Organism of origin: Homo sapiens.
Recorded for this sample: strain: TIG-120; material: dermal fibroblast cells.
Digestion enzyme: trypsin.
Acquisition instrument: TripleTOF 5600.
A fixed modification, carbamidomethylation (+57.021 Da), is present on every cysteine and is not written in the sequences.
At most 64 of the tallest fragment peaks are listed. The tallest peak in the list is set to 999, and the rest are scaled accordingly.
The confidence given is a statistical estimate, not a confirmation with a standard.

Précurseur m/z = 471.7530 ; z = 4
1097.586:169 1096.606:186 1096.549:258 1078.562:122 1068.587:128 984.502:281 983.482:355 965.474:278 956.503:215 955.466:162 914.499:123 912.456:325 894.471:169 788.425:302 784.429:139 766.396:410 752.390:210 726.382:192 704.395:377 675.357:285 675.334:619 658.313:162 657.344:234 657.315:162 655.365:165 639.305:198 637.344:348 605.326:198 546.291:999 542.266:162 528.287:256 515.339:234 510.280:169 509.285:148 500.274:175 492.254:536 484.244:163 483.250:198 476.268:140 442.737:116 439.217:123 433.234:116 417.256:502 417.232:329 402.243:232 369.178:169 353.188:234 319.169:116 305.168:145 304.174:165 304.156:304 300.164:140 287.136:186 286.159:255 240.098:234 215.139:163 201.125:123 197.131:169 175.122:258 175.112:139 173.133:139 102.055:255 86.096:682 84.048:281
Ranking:
  EQLRQEQALLEEIER 0.99
Mods: none
Precursor mass error: +4.3 ppm
Explained intensity: 51%
Backbone bonds with an ion: 8 of 14
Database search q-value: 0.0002
Organism: Homo sapiens
Measured neutral mass: 1882.983 Da
Fragment ions:
86.096 → imm(L/I)
102.055 → a1
175.122 → y1
240.098 → b2-H2O
287.136 → y2-NH3
304.156 → y2
319.169 → b5-H2O 2+
353.188 → b3-H2O
442.737 → y7-NH3 2+
483.250 → b8-H2O 2+
492.254 → b8 2+
509.285 → b4-H2O
528.287 → y4-H2O
546.291 → y4
605.326 → b10 2+
637.344 → b5-H2O
655.365 → b5
657.315 → y5-H2O
658.313 → y5-NH3
675.334 → y5
766.396 → b6-H2O
788.425 → y6
912.456 → b7
965.474 → b8-H2O
983.482 → b8
1078.562 → b9-H2O